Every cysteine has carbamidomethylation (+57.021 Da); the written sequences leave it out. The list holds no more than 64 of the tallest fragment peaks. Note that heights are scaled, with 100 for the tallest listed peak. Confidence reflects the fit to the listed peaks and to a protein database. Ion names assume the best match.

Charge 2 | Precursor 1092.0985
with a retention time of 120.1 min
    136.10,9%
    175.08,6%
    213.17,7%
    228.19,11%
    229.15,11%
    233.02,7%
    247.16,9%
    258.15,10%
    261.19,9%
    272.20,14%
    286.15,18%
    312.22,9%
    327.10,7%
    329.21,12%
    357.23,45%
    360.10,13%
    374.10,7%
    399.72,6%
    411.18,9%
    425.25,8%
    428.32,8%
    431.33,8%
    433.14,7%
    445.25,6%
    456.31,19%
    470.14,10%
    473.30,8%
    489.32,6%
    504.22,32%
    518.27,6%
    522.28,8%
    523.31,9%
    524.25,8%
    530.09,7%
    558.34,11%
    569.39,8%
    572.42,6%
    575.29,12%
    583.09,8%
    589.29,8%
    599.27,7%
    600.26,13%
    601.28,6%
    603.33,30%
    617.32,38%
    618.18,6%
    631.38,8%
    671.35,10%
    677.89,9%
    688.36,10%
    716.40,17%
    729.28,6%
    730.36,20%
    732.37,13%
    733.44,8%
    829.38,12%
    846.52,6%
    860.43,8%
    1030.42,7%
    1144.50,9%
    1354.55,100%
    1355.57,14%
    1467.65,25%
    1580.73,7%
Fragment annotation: y1 +R at 175.08, y2 +P at 272.20, y5 +SLQ at 600.26, y6 +E at 729.28, y7 +M at 860.43, y9 +AV at 1030.42, y10 +N at 1144.50, y12 +PL at 1354.55, y12^2 at 677.89, b3 +VAG at 228.19, b4 +E at 357.23, b5 +V at 456.31, b6 +F at 603.33, b7 +I at 716.40, b8 +L at 829.38, a4 at 329.21, a5 at 428.32, a6 at 575.29, a7 at 688.36, y5 M+1 at 601.28, y12 M+1 at 1355.57
Proposed sequence: VAGEVFILPLNAVMESLQPR
Conf.: confident
PTMs: none; Elemental formula: C99H163N25O28S; Backbone bonds with an ion: 13 of 19; Residues the ladder does not order: V1-G3, P9-L10, A12-V13, S16-Q18

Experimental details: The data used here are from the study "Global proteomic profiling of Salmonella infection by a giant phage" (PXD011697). The sample was sourced from Salmonella phage SPN3US. Recorded for this sample: material: cells; medium: M9CA medium with glucose. Enzymatic digestion was performed using trypsin. The experiment used Orbitrap Fusion Lumos as its mass spectrometer. Fragment m/z values are accurate only to about 0.5.